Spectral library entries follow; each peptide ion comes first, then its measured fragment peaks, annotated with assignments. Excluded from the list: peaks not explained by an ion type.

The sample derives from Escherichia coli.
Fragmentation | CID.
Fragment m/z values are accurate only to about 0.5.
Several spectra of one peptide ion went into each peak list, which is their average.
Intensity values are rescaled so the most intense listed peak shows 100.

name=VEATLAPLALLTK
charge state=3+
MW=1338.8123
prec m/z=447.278
ProductMz | RA | label
---: | ---: | ---:
293.30 | 3 | b(6)++
361.40 | 2 | y(3)
378.40 | 100 | y(7)++
398.30 | 6 | b(8)++
413.70 | 2 | y(8)++
474.40 | 5 | y(4)
496.20 | 4 | b(5)-H2O
514.20 | 10 | b(5)
515.30 | 2 | b(5) iso1
545.30 | 10 | y(5)
567.30 | 16 | b(6)-H2O
568.30 | 5 | b(6)-H2O iso1
585.30 | 19 | b(6)
586.30 | 4 | b(6) iso1
658.40 | 5 | y(6)
659.60 | 2 | y(6) iso1
682.40 | 3 | b(7)
755.50 | 15 | y(7)
756.50 | 6 | y(7) iso1
795.60 | 2 | b(8)
866.50 | 1 | b(9)
Confidence: secure

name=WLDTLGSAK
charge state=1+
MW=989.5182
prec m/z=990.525
ProductMz | RA | label
---: | ---: | ---:
362.20 | 23 | y(4)
576.30 | 100 | y(6)
691.30 | 48 | y(7)
692.30 | 18 | y(7) iso1
755.40 | 36 | b(7)-H2O
773.30 | 27 | b(7)
826.20 | 46 | b(8)-H2O
844.30 | 38 | b(8)
845.30 | 9 | b(8) iso1
Confidence: secure

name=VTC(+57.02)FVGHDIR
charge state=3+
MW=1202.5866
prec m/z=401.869
ProductMz | RA | label
---: | ---: | ---:
173.10 | 4 | a(2)
175.10 | 4 | y(1)
201.10 | 6 | b(2)
270.80 | 3 | y(4)++
288.20 | 15 | y(2)
335.40 | 3 | y(8)+++
422.40 | 7 | y(7)++
458.80 | 3 | b(8)++
502.30 | 100 | y(8)++
543.90 | 4 | y(9)-H2O++
552.90 | 64 | y(9)++
597.30 | 3 | y(5)
598.30 | 1 | y(5) iso1
696.40 | 2 | y(6)
Confidence: secure